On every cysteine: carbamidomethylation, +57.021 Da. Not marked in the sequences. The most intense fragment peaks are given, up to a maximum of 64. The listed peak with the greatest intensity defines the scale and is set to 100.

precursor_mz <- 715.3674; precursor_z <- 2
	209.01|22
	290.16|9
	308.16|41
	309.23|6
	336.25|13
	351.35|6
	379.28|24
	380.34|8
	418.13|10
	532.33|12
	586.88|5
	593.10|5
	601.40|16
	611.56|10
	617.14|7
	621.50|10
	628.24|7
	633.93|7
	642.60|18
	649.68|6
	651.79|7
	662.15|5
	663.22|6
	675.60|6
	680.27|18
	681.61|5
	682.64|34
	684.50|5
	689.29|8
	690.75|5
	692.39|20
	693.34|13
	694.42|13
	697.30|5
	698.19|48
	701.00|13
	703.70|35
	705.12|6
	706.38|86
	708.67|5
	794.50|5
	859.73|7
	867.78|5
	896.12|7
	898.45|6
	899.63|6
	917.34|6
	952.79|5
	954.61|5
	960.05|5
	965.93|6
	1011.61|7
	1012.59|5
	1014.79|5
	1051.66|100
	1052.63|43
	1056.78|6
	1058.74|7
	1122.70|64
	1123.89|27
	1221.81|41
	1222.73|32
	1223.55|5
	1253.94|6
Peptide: AHVAPCFDASKVK
Reliability: 0.99
Modifications: only the fixed ones | Formula: C63H100N18O18S | Organism: Mus musculus | Order not fixed by the main ion series: F7-D8, A9-V12
Peak labels: 209.01 [b2] | 290.16 [b3-H2O] | 308.16 [b3] | 351.35 [a4] | 379.28 [b4] | 380.34 [b4 M+1] | 532.33 [y5] | 611.56 [y11²⁺] | 642.60 [b12²⁺] | 680.27 [y12²⁺] | 706.38 [parent-H2O²⁺] | 794.50 [y7] | 898.45 [b8] | 954.61 [y8] | 1051.66 [y9] | 1052.63 [y9 M+1] | 1122.70 [y10] | 1123.89 [y10 M+1] | 1221.81 [y11] | 1222.73 [y11 M+1]

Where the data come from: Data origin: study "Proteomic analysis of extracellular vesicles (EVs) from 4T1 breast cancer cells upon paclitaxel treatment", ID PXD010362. The biological material was derived from Mus musculus. The sample: strain: 4T1; material: extracellular vesicles; treatment: paclitaxel; time: 72 h; medium: EV-depleted medium with 5% FBS. Instrument | LTQ Orbitrap Elite. Low-resolution MS/MS; allow 0.5 m/z on fragment masses.